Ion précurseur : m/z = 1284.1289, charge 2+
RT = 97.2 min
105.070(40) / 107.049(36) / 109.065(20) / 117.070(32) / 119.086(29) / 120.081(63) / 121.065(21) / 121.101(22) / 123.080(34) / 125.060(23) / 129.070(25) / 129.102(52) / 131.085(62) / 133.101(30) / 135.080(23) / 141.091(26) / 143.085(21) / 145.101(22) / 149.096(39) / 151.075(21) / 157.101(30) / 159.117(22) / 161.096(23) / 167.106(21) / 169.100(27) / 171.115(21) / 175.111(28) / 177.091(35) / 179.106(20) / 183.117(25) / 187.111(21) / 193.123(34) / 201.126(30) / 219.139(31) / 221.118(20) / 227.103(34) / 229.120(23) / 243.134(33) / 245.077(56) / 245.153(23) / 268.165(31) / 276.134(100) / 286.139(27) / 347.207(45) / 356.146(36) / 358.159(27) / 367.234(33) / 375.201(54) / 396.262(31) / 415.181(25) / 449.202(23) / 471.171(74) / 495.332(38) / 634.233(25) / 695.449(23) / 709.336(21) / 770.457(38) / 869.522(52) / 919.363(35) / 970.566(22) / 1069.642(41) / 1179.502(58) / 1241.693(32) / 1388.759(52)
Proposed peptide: GAFVKPAVVTVGDFPEEDYGLDEI, 90%
Precursor mass error: -1.8 ppm; Explained intensity: 44%; From protein: Tubulin-folding cofactor B (TBCB, Q99426); Taxon: Homo sapiens; Measured neutral mass: 2566.243 Da; Residues whose order the peaks leave open: G1-F3, K5-V8, G12-D13, P15-D18, Y19-I24
Marked peaks: y6 709.336; y10 1179.502; b3 +GAF 276.134; b4 +V 375.201; b8 770.457; b9 +V 869.522; b10 +T 970.566; b11 +V 1069.642; b13 +GD 1241.693; b14 +F 1388.759; y2-H2O 243.134; y3-H2O 358.159; a4 347.207; int. PAV 268.165; int. GLD 286.139; int. PEE 356.146; int. PAVV 367.234; int. VKPA 396.262; int. GLDE 415.181; int. DYGL 449.202; int. PEED 471.171; int. PEEDY 634.233; immonium F 120.081

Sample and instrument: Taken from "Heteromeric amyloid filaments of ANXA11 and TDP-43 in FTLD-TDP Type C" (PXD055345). The sample was sourced from Homo sapiens. Sample conditions: material: prefrontal cortex, sarkosyl-insoluble filament extract; clinical group: FTLD-TDP type C; extract: sarkosyl-insoluble, chymotrypsin digest; fraction: 4. Proteins were digested with chymotrypsin. The mass spectrometer used was Q Exactive Plus, with HCD as the fragmentation method.